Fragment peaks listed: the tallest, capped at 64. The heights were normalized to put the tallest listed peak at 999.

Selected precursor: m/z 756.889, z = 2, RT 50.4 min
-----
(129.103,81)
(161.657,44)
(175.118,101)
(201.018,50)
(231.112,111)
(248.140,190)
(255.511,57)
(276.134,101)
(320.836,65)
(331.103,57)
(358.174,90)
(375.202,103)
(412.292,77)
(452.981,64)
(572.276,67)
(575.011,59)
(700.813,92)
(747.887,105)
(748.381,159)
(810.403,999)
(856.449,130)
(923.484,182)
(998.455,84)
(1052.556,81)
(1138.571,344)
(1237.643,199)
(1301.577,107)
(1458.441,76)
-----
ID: QFVSQLPHMQAAR
How sure: 0.90
Cleavages seen: 5 of 12
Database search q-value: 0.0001
Source protein: Vacuolar protein sorting-associated protein 33A (VPS33A, Q96AX1)
Protein's organism: Homo sapiens
Order not shown by the fragments: Q1-F2, S4-Q5, P7-A12
Ion assignments:
175.118 → y1
248.140 → a2
276.134 → b2
358.174 → b3-NH3
375.202 → b3
572.276 → b5-H2O
747.887 → parent-H2O++
748.381 → parent-NH3++
810.403 → y7
923.484 → y8
1138.571 → y10
1237.643 → y11

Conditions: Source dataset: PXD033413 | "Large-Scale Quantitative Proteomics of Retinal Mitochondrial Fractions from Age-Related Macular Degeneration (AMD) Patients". The sample analysed here came from Homo sapiens. Experimental condition: material: retinal pigment epithelium, organelle-enriched fraction; clinical group: no AMD (Minnesota Grading System stage 1). Cleavage enzyme: trypsin. Analysis was carried out on Orbitrap Fusion Lumos.